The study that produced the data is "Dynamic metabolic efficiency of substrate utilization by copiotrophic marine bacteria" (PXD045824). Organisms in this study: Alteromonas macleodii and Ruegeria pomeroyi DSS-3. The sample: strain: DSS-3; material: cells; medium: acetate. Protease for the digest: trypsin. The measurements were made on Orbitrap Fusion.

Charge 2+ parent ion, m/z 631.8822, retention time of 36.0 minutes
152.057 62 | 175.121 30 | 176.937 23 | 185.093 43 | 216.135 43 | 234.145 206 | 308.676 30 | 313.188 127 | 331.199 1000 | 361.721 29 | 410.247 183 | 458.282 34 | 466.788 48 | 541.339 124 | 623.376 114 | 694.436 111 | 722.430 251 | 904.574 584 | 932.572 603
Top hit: RKPATPAPLPSK
Estimated probability: 0.90
Modifications: none; Elemental formula: C57H99N17O15; Precursor mass error: -0.6 ppm; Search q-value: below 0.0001; Taxon: Ruegeria pomeroyi; Neutral mass: 1261.750 Da
Fragment ions:
234.145 y2
331.199 y3
541.339 y5
722.430 b7
361.721 b7^2+
410.247 b8^2+
932.572 b9
466.788 b9^2+
216.135 y2-H2O
313.188 y3-H2O
694.436 a7
904.574 a9
623.376 p-NH3^2+
185.093 internal PS